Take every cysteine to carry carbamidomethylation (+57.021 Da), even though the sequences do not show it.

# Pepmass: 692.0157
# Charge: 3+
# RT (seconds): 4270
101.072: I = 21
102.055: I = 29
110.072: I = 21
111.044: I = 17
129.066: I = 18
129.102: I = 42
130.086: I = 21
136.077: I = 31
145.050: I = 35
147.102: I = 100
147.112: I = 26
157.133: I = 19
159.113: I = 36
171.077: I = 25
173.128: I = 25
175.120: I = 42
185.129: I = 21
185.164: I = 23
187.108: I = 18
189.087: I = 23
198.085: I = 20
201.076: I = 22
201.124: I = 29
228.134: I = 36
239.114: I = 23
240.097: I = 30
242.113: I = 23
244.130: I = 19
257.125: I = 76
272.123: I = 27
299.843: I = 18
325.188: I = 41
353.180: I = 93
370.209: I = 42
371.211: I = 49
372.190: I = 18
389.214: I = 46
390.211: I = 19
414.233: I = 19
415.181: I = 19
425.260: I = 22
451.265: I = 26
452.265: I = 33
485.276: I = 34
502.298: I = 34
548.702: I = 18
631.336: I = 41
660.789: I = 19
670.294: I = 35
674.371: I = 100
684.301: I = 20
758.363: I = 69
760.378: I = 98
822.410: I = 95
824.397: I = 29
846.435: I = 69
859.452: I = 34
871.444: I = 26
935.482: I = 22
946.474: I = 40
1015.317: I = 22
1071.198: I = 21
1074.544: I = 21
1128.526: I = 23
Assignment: KDAVATGDIEGASVEELNQK
Probability correct: 99%
Modified residues: none | Chemical formula: C86H144N24O35 | Calculated monoisotopic mass: 2073.0226 Da | Precursor error: +1.3 ppm | Share of listed intensity explained: 30% | Bonds covered: 13 of 19 | From protein: Dynein regulatory complex subunit 4 (DRC4, Q7XJ96) | Residues: 14-33 | Protein's organism: Chlamydomonas reinhardtii | Stretches of unproven order: K1-D2, A3-V4, T6-D8, G11-A12, N18-Q19
Assigned peaks:
ion	m/z
y1	147.112
y3	389.214
y4	502.298
y5	631.336
y6	760.378
y7	859.452
y8	946.474
y10	1074.544
b2	244.130
b4	414.233
b5	485.276
b8	758.363
b9	871.444
y1-H2O	129.102
y1-NH3	130.086
y3-NH3	372.190
GDIE internal	415.181
imm Q	101.072
imm E	102.055

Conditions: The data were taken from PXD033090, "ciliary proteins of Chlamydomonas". The material is from Chlamydomonas reinhardtii. Sample details: strain: 21gr (CC-1690, mt+); genotype: wild type; material: cilia. Digestion was done with trypsin. The mass spectrometer used was Q Exactive HF, with HCD as the fragmentation method.